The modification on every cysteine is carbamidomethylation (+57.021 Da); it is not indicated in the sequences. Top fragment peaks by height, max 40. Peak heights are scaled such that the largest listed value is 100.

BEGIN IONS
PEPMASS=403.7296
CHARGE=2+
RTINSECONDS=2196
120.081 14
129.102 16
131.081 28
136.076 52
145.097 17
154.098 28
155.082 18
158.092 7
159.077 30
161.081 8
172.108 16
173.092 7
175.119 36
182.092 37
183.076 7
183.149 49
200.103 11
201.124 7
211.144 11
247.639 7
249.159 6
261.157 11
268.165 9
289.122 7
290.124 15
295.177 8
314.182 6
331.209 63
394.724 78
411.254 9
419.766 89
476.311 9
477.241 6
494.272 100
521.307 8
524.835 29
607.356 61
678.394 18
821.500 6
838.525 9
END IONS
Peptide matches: {"QAIYGVR": "99%"}
Modified residues: none
Molecular formula: C36H59N11O10
Error: +0.0 ppm
Explained intensity: 54%
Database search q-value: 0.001
Protein: Matrix metallopeptidase 30 (mmp30, A0A8C4EDA1)
Measured neutral mass: 805.445 Da
Fragment ions:
mz,ion
175.12,y1
331.21,y3
494.27,y4
247.64,y4²⁺
607.36,y5
678.39,y6
200.10,b2
158.09,y1-NH3
314.18,y3-NH3
477.24,y4-NH3
182.09,b2-H2O
183.08,b2-NH3
295.18,b3-H2O
172.11,a2
394.72,prec-H2O²⁺
136.08,immonium Y

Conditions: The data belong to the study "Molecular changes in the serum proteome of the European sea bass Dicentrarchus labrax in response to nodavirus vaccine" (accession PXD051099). Sample species: Dicentrarchus labrax. The study characterises the serum proteome of European sea bass by shotgun proteomics and compares serum from fish vaccinated against red-spotted grouper nervous necrosis nodavirus (RGNNV) with serum from unvaccinated fish. The sample was digested using trypsin. Data were collected on Orbitrap Exploris 480.